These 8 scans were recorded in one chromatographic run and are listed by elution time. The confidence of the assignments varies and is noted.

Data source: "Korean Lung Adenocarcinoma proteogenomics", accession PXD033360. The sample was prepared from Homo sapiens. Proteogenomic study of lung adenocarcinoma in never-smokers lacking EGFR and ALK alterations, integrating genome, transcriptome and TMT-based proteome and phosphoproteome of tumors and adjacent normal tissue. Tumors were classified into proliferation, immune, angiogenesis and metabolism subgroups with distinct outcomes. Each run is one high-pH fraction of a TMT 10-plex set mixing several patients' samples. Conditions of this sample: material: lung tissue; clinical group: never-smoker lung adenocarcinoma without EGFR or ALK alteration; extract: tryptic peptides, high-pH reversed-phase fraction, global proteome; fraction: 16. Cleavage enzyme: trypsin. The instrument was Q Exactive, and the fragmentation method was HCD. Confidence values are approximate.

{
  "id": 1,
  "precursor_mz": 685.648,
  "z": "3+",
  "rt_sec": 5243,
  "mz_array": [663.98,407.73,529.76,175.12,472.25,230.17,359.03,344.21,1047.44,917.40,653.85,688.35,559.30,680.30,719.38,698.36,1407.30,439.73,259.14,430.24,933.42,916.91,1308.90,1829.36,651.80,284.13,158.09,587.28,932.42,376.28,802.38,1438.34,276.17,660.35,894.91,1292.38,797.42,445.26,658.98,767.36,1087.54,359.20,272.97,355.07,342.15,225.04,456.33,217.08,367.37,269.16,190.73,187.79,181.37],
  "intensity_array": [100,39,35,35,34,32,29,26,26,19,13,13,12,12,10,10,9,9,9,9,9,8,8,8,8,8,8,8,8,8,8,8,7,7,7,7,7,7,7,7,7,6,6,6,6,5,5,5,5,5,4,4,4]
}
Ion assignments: y1 175.12; y2 276.17; y7 2+ 439.73; b1 344.21; b2 445.26; b3 559.30; b4 688.35; b6 932.42; b7 1047.44; y1-NH3 158.09; y2-NH3 259.14; y3-CH4SO 359.20; y4-CH4SO 430.24; y7-CH4SO 2+ 407.73; a4 660.35; prec-CH4SO 3+ 663.98; cleaved tag 230.17; b6 13C 933.42
Proposed peptide: [TMT6plex]-NTNEEDDEVREAM[Oxidation]TR selected as M+1 (0.99)
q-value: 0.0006

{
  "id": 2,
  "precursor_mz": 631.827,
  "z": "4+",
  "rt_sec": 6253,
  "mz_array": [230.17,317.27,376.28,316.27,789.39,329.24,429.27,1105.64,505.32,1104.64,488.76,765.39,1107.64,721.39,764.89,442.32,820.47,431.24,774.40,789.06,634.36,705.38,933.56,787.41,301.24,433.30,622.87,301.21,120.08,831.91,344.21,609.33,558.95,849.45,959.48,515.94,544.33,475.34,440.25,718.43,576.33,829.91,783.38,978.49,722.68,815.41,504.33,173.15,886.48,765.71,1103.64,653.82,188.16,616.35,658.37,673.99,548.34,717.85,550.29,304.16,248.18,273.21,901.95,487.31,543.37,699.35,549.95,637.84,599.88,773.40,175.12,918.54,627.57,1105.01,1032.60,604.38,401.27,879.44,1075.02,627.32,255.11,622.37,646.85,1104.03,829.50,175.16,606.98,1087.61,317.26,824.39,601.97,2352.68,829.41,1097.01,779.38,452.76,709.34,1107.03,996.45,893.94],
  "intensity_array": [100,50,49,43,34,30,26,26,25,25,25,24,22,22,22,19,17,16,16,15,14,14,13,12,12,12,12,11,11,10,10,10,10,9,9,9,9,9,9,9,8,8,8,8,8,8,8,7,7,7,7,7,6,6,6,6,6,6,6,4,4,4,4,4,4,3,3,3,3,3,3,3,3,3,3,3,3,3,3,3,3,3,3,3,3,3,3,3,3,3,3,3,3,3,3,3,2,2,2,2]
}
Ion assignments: y1 376.28; y2 505.32; y3 634.36; y4 721.39; y5 849.45; y6 978.49; y9 2+ 653.82; y10 2+ 717.85; y11 2+ 774.40; y12 2+ 831.91; y13 3+ 606.98; b1 301.21; b2 429.27; b3 576.33; b4 705.38; b5 2+ 431.24; b6 2+ 488.76; b8 2+ 609.33; b9 2+ 637.84; b11 2+ 773.40; b11 3+ 515.94; b12 3+ 558.95; b13 2+ 901.95; y2-H2O 487.31; y3-H2O 616.35; y10-NH3 2+ 709.34; y11-H2O 2+ 765.39; b6-NH3 959.48; b11-NH3 2+ 764.89; b12-NH3 2+ 829.41; a1 273.21; a2 401.27; a3 548.34; prec-NH3 4+ 627.32; immonium F 120.08; cleaved tag 230.17; prec-NH3 4+ 13C 627.57; b12-NH3 2+ 13C 829.91
Proposed peptide: [TMT6plex]-AQFERDLQGRDEQSEEK[TMT6plex] selected as M+1 (0.99)
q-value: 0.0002

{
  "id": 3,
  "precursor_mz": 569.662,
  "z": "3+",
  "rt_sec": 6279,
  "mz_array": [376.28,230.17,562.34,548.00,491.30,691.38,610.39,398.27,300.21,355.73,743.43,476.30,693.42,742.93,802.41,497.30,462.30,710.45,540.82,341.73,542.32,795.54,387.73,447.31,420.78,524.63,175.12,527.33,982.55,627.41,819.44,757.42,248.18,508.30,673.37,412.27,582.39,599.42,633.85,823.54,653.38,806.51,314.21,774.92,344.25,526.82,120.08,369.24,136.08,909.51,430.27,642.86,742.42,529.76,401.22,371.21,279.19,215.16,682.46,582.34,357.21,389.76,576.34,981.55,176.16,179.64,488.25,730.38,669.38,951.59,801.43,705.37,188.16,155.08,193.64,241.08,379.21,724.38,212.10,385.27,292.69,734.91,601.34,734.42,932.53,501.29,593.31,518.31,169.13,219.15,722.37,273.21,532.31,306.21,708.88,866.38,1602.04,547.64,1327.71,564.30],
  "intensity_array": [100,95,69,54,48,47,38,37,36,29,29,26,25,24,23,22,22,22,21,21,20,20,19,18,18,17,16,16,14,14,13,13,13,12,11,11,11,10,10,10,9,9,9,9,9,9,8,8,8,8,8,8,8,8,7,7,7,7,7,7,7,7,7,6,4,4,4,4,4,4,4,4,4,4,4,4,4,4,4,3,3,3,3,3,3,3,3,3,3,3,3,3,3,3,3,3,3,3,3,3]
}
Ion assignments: y1 376.28; y2 491.30; y3 562.34; y4 691.38; y5 819.44; y6 932.53; b1 2+ 193.64; b4 627.41; b4 2+ 314.21; b5 2+ 387.73; b7 2+ 508.30; y4-H2O 673.37; y5-H2O 801.43; y5-NH3 802.41; y5-H2O 2+ 401.22; b3-NH3 497.30; b4-NH3 610.39; b5-CH4SO 710.45; b5-NH3 757.42; b5-NH3 2+ 379.21; b6-CH4SO 823.54; b7-CH4SO 951.59; b8-NH3 2+ 564.30; a4 599.42; prec-CH4SO 3+ 548.00; cleaved tag 230.17
Proposed peptide: [TMT6plex]-RAGLM[Oxidation]LQEADK[TMT6plex] selected as M+1 (0.99)
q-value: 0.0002

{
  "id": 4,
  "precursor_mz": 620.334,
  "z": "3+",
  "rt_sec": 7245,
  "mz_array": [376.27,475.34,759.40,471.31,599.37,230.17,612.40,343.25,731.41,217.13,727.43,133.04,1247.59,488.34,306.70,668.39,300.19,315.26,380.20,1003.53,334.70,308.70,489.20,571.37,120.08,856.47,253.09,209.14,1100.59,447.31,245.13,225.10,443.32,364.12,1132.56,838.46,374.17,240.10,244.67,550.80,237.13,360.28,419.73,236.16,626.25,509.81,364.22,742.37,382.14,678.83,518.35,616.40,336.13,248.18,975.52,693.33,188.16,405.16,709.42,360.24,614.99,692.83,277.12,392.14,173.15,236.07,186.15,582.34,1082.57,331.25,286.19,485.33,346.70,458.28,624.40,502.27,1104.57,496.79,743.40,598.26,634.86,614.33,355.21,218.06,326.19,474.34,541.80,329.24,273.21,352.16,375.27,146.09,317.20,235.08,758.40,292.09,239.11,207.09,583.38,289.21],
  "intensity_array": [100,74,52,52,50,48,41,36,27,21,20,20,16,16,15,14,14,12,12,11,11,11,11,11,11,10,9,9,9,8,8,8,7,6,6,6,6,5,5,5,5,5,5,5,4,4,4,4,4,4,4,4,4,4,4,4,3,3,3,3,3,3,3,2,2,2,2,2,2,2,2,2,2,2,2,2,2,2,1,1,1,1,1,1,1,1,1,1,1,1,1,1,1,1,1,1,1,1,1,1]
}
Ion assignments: y1 376.27; y2 475.34; y3 612.40; y3 2+ 306.70; y4 727.43; y4 2+ 364.22; y6 2+ 502.27; y7 1100.59; y7 2+ 550.80; b1 343.25; b2 471.31; b3 599.37; b4 759.40; b6 1003.53; b7 1132.56; b8 1247.59; b9 2+ 692.83; y4-H2O 709.42; y4-H2O 2+ 355.21; y5-H2O 838.46; y5-H2O 2+ 419.73; y7-H2O 1082.57; y7-H2O 2+ 541.80; b3-NH3 582.34; a1 315.26; a2 443.32; a3 571.37; a4 731.41; a6 975.52; a7 1104.57; prec-H2O 3+ 614.33; internal HV-CO 209.14; internal PF-CO 217.13; internal DH-CO 225.10; internal HV 237.13; internal PF 245.13; internal DH 253.09; internal FE 277.12; internal DHV 352.16; internal EDH-H2O 364.12; internal PFE 374.17; internal EDH 382.14; internal FED 392.14; internal C[Carbamidomethyl]PF 405.16; internal PFED 489.20; internal PFEDH 626.25; immonium F 120.08; immonium C(cam) 133.04; cleaved tag 230.17; b9 2+ 13C 693.33
Proposed peptide: [TMT6plex]-LQQC[Carbamidomethyl]PFEDHVK[TMT6plex] (0.99)
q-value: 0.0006

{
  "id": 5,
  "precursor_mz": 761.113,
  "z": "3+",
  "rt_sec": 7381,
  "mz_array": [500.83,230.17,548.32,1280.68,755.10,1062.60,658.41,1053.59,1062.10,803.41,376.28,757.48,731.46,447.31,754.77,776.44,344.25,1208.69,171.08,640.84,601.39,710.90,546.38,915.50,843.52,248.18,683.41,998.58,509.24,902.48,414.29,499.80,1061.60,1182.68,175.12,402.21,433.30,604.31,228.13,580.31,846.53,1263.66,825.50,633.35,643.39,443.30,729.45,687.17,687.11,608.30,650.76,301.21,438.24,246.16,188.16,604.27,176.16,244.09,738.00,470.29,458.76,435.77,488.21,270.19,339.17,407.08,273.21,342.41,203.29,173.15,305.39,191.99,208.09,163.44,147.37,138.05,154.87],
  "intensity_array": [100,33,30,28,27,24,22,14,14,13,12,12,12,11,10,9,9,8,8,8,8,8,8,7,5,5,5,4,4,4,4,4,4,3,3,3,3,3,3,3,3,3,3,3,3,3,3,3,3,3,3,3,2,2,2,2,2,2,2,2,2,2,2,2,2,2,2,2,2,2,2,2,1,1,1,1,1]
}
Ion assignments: y1 376.28; y2 447.31; y3 546.38; y5 731.46; y7 2+ 500.83; y10 2+ 683.41; y12 2+ 776.44; b4 729.45; b6 915.50; b9 1280.68; b9 2+ 640.84; y6-NH3 2+ 435.77; b2-NH3 470.29; b9-NH3 1263.66; prec-H2O 3+ 754.77; prec-NH3 3+ 755.10; internal QV 228.13; internal LR 270.19; cleaved tag 230.17
Proposed peptide: [TMT6plex]-RTLEGELHDLRGQVAK[TMT6plex] selected as M+1 (0.85)
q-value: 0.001

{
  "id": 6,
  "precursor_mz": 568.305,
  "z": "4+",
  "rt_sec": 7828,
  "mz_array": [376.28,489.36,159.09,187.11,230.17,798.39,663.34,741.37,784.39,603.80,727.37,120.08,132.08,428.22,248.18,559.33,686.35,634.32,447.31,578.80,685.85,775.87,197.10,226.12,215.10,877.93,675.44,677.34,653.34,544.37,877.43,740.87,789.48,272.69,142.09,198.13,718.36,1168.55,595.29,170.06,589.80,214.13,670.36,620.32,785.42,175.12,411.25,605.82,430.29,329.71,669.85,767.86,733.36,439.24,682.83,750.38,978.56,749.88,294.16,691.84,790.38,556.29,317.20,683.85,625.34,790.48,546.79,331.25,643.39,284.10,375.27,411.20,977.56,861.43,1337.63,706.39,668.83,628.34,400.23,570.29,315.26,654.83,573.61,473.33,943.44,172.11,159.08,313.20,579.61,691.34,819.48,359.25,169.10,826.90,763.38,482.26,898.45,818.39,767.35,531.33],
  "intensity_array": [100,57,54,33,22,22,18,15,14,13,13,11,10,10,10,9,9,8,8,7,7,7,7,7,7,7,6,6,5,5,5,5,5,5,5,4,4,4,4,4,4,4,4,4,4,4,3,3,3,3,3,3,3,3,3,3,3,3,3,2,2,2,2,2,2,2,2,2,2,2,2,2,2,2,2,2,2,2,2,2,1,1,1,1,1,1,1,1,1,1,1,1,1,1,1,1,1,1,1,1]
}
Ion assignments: y1 376.28; y2 489.36; y3 675.44; y4 789.48; b2 215.10; b4 428.22; b6 653.34; b9 2+ 482.26; b10 2+ 546.79; b11 2+ 603.80; b12 2+ 677.34; b13 2+ 741.37; b14 2+ 798.39; y1-NH3 359.25; y3-NH3 2+ 329.71; b4-NH3 411.20; b7-NH3 733.36; b8-NH3 790.38; b11-NH3 2+ 595.29; b12-NH3 2+ 668.83; a2 187.11; a4 400.23; a6 625.34; internal GR 214.13; internal PQ 226.12; internal VGR 313.20; internal GRPQ 439.24; immonium F 120.08; immonium W 159.09; cleaved tag 230.17
Proposed peptide: DVGRPQPGRENFQNWLK[TMT6plex] (0.99)
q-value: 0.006

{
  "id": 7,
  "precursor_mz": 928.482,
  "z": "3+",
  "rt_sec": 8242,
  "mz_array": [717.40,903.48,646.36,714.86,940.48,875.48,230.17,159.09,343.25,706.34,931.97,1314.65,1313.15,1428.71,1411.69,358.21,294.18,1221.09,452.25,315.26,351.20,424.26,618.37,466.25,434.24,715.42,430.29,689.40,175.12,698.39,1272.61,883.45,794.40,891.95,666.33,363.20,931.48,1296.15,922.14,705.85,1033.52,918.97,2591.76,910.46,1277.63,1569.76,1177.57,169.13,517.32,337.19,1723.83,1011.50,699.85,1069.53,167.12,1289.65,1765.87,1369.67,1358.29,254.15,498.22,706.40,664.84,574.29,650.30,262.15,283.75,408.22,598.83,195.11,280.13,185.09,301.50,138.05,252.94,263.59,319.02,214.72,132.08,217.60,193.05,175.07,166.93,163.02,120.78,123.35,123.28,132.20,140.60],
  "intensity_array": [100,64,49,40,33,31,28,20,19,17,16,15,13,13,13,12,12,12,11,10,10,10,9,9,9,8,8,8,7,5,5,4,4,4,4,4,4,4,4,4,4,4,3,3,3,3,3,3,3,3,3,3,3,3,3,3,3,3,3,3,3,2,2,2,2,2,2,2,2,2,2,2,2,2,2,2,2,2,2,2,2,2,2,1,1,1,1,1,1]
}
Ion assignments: y1 175.12; y2 262.15; y3 363.20; y5 618.37; y6 715.42; y6 2+ 358.21; y8 2+ 466.25; y10 2+ 574.29; y12 2+ 666.33; y13 1428.71; y13 2+ 714.86; y17 2+ 891.95; y18 2+ 940.48; y19 2+ 1033.52; b1 343.25; b2 430.29; b3 517.32; b4 646.36; b5 717.40; b6 903.48; y6-NH3 698.39; y13-NH3 1411.69; y13-H2O 2+ 705.85; y13-NH3 2+ 706.34; y15-NH3 1569.76; y17-NH3 1765.87; y17-NH3 2+ 883.45; y18-NH3 2+ 931.97; b23-NH3 2+ 1296.15; a1 315.26; a5 689.40; a6 875.48; prec-H2O 3+ 922.14; internal PP-CO 167.12; internal SS 175.07; internal PS 185.09; internal PP 195.11; internal PVG 254.15; internal PPV 294.18; internal PPVG 351.20; internal PPVGT 452.25; internal PPSSE 498.22; immonium W 159.09; cleaved tag 230.17
Proposed peptide: [TMT6plex]-ISSEAWPPVGTPPSSESEPVRTSR selected as M+1 (0.99)
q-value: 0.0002

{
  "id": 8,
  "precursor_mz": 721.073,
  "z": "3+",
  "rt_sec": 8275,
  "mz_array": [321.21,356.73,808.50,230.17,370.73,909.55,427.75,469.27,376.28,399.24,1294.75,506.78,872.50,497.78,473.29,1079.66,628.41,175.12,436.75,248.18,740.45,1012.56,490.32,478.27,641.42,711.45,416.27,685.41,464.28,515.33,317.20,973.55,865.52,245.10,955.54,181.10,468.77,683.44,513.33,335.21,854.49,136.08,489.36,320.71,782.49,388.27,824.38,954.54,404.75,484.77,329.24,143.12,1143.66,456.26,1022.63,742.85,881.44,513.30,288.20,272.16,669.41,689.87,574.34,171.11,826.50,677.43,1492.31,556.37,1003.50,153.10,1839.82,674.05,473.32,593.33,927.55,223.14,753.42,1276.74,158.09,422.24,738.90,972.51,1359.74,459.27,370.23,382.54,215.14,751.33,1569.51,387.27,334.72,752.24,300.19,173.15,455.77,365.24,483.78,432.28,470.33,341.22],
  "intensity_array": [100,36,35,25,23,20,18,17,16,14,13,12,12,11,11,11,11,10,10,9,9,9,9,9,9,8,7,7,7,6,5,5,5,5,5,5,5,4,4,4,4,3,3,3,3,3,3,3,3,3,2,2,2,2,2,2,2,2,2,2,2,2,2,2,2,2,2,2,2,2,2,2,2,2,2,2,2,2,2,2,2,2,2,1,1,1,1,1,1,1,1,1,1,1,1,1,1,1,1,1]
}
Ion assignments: y1 376.28; y2 513.33; y4 683.44; y6 2+ 459.27; y11 2+ 689.87; b1 329.24; b3 556.37; b4 685.41; b7 954.54; immonium Y 136.08; cleaved tag 230.17; b7 13C 955.54
Proposed peptide: [TMT6plex]-VINEPTAAAM[Oxidation]AYGLHK[TMT6plex] selected as M+1 (0.70)